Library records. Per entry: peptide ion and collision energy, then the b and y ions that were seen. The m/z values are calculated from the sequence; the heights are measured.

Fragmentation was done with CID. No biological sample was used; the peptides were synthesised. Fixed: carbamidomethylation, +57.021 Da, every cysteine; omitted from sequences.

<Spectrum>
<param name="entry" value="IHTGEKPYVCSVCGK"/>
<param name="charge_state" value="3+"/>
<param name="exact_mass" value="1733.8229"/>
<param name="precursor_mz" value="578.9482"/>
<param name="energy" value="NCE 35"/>
<mzs>251.150 352.198 364.165 463.233 513.274 535.244 550.265 599.291 692.323 710.296 742.847 794.866 809.364 811.377 1069.480</mzs>
<intensities>21 3 1 1 1 27 3 3 24 7 100 2 3 1 4</intensities>
<label>"b2" "b3" "y3" "y4" "b9 2+" "y9 2+" "y5" "y10 2+" "y12 2+" "y6" "y13 2+" "b14 2+" "y7" "y14 2+" "y9"</label>
</Spectrum>

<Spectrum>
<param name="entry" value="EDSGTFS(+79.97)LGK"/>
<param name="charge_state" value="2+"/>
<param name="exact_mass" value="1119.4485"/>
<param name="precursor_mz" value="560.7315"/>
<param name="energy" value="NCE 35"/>
<mzs>204.134 245.077 316.146 317.218 332.109 366.670 389.130 395.181 438.697 484.217 490.178 496.210 631.285 637.246 732.333 789.354 804.245 876.386 917.329 974.350 991.413</mzs>
<intensities>23 14 9 23 4 6 7 8 36 100 11 11 75 5 22 24 3 34 2 3 4</intensities>
<label>"y2" "b2" "y5 2+" "y3" "b3" "y6 2+" "b4" "y7 2+" "y8 2+" "y4" "b5" "y9 2+" "y5" "b6" "y6" "y7" "b7" "y8" "b8" "b9" "y9"</label>
</Spectrum>

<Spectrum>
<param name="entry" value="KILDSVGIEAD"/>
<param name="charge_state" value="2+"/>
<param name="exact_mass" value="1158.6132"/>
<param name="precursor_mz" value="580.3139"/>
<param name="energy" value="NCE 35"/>
<mzs>205.082 242.186 328.703 334.124 355.270 357.213 413.755 447.209 470.297 478.277 504.230 513.795 557.329 603.298 656.398 690.330 713.419 805.357 826.503 918.441 955.546 1026.583</mzs>
<intensities>10 2 6 24 10 2 4 8 12 15 34 59 15 7 42 18 11 18 100 5 54 8</intensities>
<label>"y2" "b2" "b6 2+" "y3" "b3" "b7 2+" "b8 2+" "y4" "b4" "b9 2+" "y5" "b10 2+" "b5" "y6" "b6" "y7" "b7" "y8" "b8" "y9" "b9" "b10"</label>
</Spectrum>

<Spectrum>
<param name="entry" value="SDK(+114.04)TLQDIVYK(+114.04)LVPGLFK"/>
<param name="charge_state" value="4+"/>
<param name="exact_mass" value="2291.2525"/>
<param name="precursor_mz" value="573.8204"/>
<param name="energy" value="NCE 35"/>
<mzs>281.173 330.172 330.708 394.201 407.265 445.204 451.714 464.287 502.629 507.263 508.319 544.958 546.252 557.791 561.340 589.850 639.384 659.336 660.408 695.926 697.405 716.056 753.440 760.391 773.492 787.394 816.933 817.469 866.467 902.421 1015.630 1114.574</mzs>
<intensities>23 2 2 5 1 4 4 3 1 4 15 24 4 9 100 7 14 5 6 2 5 3 7 8 5 9 29 68 27 3 5 2</intensities>
<label>"y5 2+" "b5 2+" "y6 2+" "b6 2+" "y3" "b3" "b7 2+" "y4" "y12 3+" "b11 3+" "y8 2+" "b12 3+" "b4" "b9 2+" "y5" "y9 2+" "y10 2+" "b5" "y6" "y11 2+" "y16 3+" "b17 3+" "y12 2+" "b11 2+" "y7" "b6" "b12 2+" "y13 2+" "b13 2+" "b7" "y8" "b9"</label>
</Spectrum>

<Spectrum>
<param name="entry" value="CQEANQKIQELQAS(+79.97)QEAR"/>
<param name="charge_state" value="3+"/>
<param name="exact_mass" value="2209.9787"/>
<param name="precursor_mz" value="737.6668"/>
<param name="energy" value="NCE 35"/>
<mzs>246.156 252.132 289.096 371.150 375.199 418.139 430.190 435.179 486.732 489.176 491.721 503.257 550.761 556.243 603.219 615.283 620.272 670.256 671.825 676.814 740.861 741.293 771.372 804.891 854.872 859.373 861.912 869.351 897.431 918.901 961.952 972.457 982.435 983.422 1018.941 1025.981 1100.515 1111.478 1229.558 1239.536 1342.642 1352.621 1470.701</mzs>
<intensities>22 1 31 16 16 35 7 14 17 17 21 25 28 13 17 33 20 67 81 12 5 7 100 14 11 16 29 13 100 6 77 34 36 39 22 4 19 25 15 4 11 4 2</intensities>
<label>"y2" "y4 2+" "b2" "y6 2+" "y3" "b3" "b7 2+" "y7 2+" "b8 2+" "b4" "y8 2+" "y4" "b9 2+" "y9 2+" "b5" "b10 2+" "y10 2+" "y5" "b11 2+" "y11 2+" "y12 2+" "y6" "b13 2+" "y13 2+" "b14 2+" "b7" "y14 2+" "y7" "y15 2+" "b15 2+" "y16 2+" "b8" "y8" "b16 2+" "b17 2+" "y17 2+" "b9" "y9" "b10" "y10" "b11" "y11" "b12"</label>
</Spectrum>

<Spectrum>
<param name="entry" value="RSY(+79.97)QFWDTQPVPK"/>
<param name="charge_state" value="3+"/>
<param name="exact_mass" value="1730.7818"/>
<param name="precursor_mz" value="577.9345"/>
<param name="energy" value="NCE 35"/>
<mzs>244.166 284.676 335.200 343.234 381.652 392.714 440.287 474.692 485.753 487.170 532.205 559.287 568.345 582.729 615.229 623.317 646.758 669.393 695.285 744.819 762.297 784.420 788.348 793.345 948.376 970.499 1063.403 1292.510</mzs>
<intensities>51 2 7 2 6 3 42 62 27 5 20 43 78 7 20 2 33 23 9 100 49 46 3 9 12 5 5 4</intensities>
<label>"y2" "y5 2+" "y6 2+" "y3" "b5 2+" "y7 2+" "y4" "b6 2+" "y8 2+" "b3" "b7 2+" "y9 2+" "y5" "b8 2+" "b4" "y10 2+" "b9 2+" "y6" "b10 2+" "b11 2+" "b5" "y7" "y12 2+" "b12 2+" "b6" "y8" "b7" "b9"</label>
</Spectrum>